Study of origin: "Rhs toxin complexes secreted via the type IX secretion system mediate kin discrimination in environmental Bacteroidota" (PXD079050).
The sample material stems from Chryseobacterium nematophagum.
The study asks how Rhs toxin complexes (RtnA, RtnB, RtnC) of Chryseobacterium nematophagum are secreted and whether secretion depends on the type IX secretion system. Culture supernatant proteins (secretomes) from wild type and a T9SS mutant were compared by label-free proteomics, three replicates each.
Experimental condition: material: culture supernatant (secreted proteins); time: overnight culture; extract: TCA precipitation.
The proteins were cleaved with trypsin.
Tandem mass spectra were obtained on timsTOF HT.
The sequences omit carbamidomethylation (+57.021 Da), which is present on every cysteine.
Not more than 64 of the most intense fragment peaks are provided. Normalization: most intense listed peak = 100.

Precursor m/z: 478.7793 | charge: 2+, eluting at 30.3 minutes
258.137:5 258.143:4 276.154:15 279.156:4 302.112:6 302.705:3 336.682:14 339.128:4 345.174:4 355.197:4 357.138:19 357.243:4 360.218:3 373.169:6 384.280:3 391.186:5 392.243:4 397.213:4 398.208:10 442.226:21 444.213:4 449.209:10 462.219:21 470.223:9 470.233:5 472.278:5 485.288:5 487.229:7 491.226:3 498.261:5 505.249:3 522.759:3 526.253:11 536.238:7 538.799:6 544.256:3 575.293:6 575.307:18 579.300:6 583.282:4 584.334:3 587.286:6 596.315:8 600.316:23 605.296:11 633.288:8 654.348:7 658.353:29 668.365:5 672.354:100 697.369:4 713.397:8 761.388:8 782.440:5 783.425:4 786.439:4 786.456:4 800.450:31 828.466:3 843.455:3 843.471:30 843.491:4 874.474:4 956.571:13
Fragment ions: 472.278 (y4) | 658.353 (y5 +W) | 786.456 (y6 +K) | 843.471 (y7 +G) | 485.288 (b4) | 600.316 (b5 +D) | 713.397 (b6 +L) | 583.282 (b5-NH3) | 397.213 (b7-NH3 2+)
Plausible peptides:
1. LGKWDLPK [99%]
Chemical formula: C46H73N11O11
Theoretical neutral mass: 955.5491 Da
Share of listed intensity explained: 19%
Cleavages seen: 6 of 7
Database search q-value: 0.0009
Precursor neutral mass: 955.544 Da
Residues whose order the peaks leave open: P7-K8